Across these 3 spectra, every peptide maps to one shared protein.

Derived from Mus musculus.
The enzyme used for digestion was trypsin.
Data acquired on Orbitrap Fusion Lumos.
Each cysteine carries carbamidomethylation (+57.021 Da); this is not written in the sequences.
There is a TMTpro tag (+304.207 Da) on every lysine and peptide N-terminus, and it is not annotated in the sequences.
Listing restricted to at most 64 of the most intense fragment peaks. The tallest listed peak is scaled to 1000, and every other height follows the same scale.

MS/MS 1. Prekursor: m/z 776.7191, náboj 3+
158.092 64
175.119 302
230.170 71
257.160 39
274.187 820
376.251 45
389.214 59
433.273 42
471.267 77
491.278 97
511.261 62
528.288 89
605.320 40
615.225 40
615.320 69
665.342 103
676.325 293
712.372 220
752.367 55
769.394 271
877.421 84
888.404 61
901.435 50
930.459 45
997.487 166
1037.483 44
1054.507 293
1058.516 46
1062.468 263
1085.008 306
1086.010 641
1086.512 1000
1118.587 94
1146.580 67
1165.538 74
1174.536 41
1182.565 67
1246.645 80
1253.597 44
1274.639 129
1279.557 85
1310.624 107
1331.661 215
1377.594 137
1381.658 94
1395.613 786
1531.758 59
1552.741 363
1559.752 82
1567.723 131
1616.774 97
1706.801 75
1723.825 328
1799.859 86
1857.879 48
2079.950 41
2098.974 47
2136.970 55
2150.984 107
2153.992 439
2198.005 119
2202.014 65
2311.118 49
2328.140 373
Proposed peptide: QGDRGEAGAQGPMGPSGPAGAR 99%
Labelled peaks: y1-NH3 at 158.092, y1 at 175.119, b1 at 433.273, y5 at 471.267, y6-NH3 at 511.261, y6 at 528.288, b3 at 605.320, y7 at 615.320, y8 at 712.372, y9-NH3 at 752.367, y9 at 769.394, b6-NH3 at 930.459, y11 at 997.487, y12-NH3 at 1037.483, y12 at 1054.507, b8-NH3 at 1058.516, a9 at 1118.587, b9 at 1146.580, y13-NH3 at 1165.538, y13 at 1182.565, a10 at 1246.645, y14 at 1253.597, b10 at 1274.639, y15 at 1310.624, b11 at 1331.661, y16 at 1381.658, a13 at 1531.758, b13 at 1559.752, y18 at 1567.723, b14 at 1616.774, y19-NH3 at 1706.801, y19 at 1723.825, b17 at 1857.879, p at 2328.140

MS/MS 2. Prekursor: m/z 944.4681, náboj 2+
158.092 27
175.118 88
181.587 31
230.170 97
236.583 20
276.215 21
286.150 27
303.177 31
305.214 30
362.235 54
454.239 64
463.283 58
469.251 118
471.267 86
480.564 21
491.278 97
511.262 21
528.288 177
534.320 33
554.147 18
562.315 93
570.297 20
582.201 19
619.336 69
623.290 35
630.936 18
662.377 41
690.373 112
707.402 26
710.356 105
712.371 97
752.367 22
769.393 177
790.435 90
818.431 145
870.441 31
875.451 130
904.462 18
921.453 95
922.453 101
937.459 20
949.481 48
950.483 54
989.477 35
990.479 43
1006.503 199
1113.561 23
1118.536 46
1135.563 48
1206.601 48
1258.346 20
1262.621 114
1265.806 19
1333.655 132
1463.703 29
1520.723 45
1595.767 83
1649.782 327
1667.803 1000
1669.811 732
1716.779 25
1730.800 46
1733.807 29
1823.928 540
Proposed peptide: GEAGAQGPM(ox)GPSGPAGAR 99%
Labelled peaks: y1-NH3 at 158.092, y1 at 175.118, y3-NH3 at 286.150, y3 at 303.177, cleaved tag at 305.214, b1 at 362.235, y5-NH3 at 454.239, a2 at 463.283, y5 at 471.267, b2 at 491.278, y6-NH3 at 511.262, y6 at 528.288, a3 at 534.320, b3 at 562.315, b4 at 619.336, a5 at 662.377, b5 at 690.373, y8 at 712.371, y9-NH3 at 752.367, y9 at 769.393, a6 at 790.435, b6 at 818.431, b7 at 875.451, y11-CH4SO at 949.481, y11-CH4SO isotope at 950.483, y12-CH4SO at 1006.503, y15-CH4SO at 1262.621, y16-CH4SO at 1333.655

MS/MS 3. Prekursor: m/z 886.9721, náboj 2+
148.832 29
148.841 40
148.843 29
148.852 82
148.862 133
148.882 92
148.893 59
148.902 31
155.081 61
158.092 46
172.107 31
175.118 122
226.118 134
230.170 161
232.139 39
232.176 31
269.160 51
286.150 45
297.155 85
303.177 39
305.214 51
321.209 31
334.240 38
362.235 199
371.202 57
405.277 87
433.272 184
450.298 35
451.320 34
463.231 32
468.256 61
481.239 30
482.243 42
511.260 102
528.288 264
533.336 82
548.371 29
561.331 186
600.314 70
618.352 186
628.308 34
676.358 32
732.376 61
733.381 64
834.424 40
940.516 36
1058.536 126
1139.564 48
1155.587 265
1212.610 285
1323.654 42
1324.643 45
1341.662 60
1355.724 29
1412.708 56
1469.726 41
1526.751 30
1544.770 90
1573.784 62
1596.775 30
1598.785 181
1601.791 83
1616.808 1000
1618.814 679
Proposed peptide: GAQGPPGATGFPGAAGR 99%
Labelled peaks: y1-NH3 at 158.092, y1 at 175.118, internal PGA at 226.118, y2 at 232.139, y3-NH3 at 286.150, internal PGAA at 297.155, y3 at 303.177, cleaved tag at 305.214, a1 at 334.240, b1 at 362.235, a2 at 405.277, b2 at 433.272, internal PPGATG at 481.239, y6-NH3 at 511.260, y6 at 528.288, a3 at 533.336, b3 at 561.331, b4 at 618.352, y8 at 732.376, b8 at 940.516, y12 at 1058.536, y13 at 1155.587, y14 at 1212.610

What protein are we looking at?
Collagen alpha-1(II) chain (Col2a1, P28481).

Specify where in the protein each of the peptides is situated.
GAQGPPGATGFPGAAGR (888-904), QGDRGEAGAQGPMGPSGPAGAR (1085-1106), GEAGAQGPMGPSGPAGAR (1089-1106).

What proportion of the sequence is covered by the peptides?
Together they cover 39 out of 1487 residues (3%).